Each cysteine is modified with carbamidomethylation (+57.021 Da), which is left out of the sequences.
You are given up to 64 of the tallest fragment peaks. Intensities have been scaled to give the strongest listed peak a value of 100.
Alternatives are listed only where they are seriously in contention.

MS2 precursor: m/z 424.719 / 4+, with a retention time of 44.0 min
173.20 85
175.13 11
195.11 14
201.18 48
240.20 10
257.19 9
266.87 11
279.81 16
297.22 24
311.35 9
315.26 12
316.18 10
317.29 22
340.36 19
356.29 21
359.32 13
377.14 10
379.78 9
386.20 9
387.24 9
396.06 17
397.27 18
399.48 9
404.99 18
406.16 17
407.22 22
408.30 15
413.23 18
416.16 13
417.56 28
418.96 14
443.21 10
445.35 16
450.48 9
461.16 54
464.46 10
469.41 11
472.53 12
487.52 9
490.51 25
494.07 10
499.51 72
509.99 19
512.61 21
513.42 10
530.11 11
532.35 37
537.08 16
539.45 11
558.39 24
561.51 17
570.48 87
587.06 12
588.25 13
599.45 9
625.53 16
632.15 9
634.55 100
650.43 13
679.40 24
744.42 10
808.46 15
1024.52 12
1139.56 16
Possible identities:
* SLDIKDSEEFSKAAR	very high, 99%
Chemical formula: C72H118N20O27 | Explained intensity: 51% | Backbone bonds with an ion: 12 of 14 | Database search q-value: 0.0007 | Source protein: FSD1-like protein isoform X1 (FSD1L, A0A6J0U8K2) | Residues: 104-118
What each peak is:
173.20 85 a2
175.13 11 y1
195.11 14 unknown
201.18 48 b2
240.20 10 unknown
257.19 9 unknown
266.87 11 y5++
279.81 16 unknown
297.22 24 unknown
311.35 9 unknown
315.26 12 unknown
316.18 10 unknown
317.29 22 y3
340.36 19 y6++
356.29 21 unknown
359.32 13 unknown
377.14 10 unknown
379.78 9 unknown
386.20 9 unknown
387.24 9 unknown
396.06 17 unknown
397.27 18 unknown
399.48 9 unknown
404.99 18 y7++
406.16 17 unknown
407.22 22 unknown
408.30 15 unknown
413.23 18 unknown
416.16 13 unknown
417.56 28 unknown
418.96 14 unknown
443.21 10 unknown
445.35 16 y4
450.48 9 unknown
461.16 54 y12+++
464.46 10 unknown
469.41 11 y8++
472.53 12 unknown
487.52 9 unknown
490.51 25 unknown
494.07 10 unknown
499.51 72 y13+++
509.99 19 unknown
512.61 21 unknown
513.42 10 unknown
530.11 11 unknown
532.35 37 y5
537.08 16 unknown
539.45 11 unknown
558.39 24 unknown
561.51 17 unknown
570.48 87 y10++
587.06 12 unknown
588.25 13 unknown
599.45 9 unknown
625.53 16 unknown
632.15 9 unknown
634.55 100 y11++
650.43 13 unknown
679.40 24 y6
744.42 10 unknown
808.46 15 y7
1024.52 12 y9
1139.56 16 y10

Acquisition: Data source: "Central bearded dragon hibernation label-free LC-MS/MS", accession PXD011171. Sample from Pogona vitticeps. Peptides were produced with trypsin as the protease. Spectrometer: Orbitrap Fusion Lumos. Fragment tolerance: 0.5 m/z.